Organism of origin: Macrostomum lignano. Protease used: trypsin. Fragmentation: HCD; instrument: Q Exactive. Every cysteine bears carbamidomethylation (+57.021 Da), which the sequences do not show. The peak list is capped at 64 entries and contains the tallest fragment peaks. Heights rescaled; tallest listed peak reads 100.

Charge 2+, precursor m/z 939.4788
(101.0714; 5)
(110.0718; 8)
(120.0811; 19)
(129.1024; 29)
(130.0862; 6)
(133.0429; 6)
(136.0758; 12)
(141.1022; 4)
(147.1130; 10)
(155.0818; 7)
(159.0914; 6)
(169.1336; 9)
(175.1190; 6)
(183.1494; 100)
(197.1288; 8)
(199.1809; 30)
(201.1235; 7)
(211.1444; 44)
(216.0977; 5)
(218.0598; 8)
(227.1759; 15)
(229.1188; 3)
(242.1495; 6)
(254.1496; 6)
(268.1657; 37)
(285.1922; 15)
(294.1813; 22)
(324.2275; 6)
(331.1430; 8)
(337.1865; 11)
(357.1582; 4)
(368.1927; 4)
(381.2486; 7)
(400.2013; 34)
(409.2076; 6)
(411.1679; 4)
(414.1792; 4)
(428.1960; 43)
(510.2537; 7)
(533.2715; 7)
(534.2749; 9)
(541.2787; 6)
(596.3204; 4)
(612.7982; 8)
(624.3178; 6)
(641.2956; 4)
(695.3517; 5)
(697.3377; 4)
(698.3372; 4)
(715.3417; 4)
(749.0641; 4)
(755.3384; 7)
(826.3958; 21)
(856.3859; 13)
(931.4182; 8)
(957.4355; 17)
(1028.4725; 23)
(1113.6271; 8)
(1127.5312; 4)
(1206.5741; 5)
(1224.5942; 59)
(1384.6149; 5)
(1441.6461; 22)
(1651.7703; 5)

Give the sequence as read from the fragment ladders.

Neutral mass 1876.943 Da (precursor m/z 939.4788, 2+).

y series, C-terminal end first, starting from the mass of water plus a proton (19.018):
y1 147.1130: +128.0952 = K
y2 294.1813: +147.0683 = F
y3 409.2076: +115.0263 = D
y4 510.2537: +101.0461 = T
y5 641.2956: +131.0419 = M
y6 755.3384: +114.0428 = N
y7 856.3859: +101.0475 = T
y8 957.4355: +101.0496 = T
y9 1028.4725: +71.0370 = A
y10 1127.5312: +99.0587 = V
y11 1224.5942: +97.0630 = P
y12 1384.6149: +160.0207 = C(+57.02)
y13 1441.6461: +57.0312 = G
y15 1651.7703: +210.1242 = a gap that fits L/I + P (order open)
How far from the last y ion to MH+? 226.18 = possibly L/I + L/I

b series read N-terminus first; origin at a proton (1.007):
b2 227.1759: +226.1686 = possibly L/I + L/I
b3 324.2275: +97.0516 = P

Between the cleavages of b 324.2275 and y 1441.6461, by the precursor mass: 113.08 = L/I

So far the sequence reads (226.1686 Da)PLGCPVATTNMTDFK, with masses in place of the unread parts. L is written for L/I.

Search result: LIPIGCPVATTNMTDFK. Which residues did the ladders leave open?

226.1686: LI, 226.168 by calculation
The whole peptide comes to 1876.943 Da, against 1876.943 measured.

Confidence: 99%
Matched peaks:
- y11, 1224.5942
- PIGC internal, 428.1960
- PIG internal, 268.1657
- a2, 199.1809
- y1-H2O, 129.1024
- y9, 1028.4725
- y2, 294.1813
- y13, 1441.6461
- y15^2, 826.3958
- imm F, 120.0811
- y8, 957.4355
- b2, 227.1759
- y7, 856.3859
- y1, 147.1130
- y11^2, 612.7982
- IGC internal, 331.1430
- IPIG internal, 381.2486
- y4, 510.2537
- y6, 755.3384
- imm C(cam), 133.0429
- y3, 409.2076
- b3, 324.2275
- y1-NH3, 130.0862
- PIGCPV internal, 624.3178
- y12, 1384.6149
- y11-H2O, 1206.5741
- y15, 1651.7703
- y5, 641.2956
- CPV internal, 357.1582
- GCPV internal, 414.1792
- y10, 1127.5312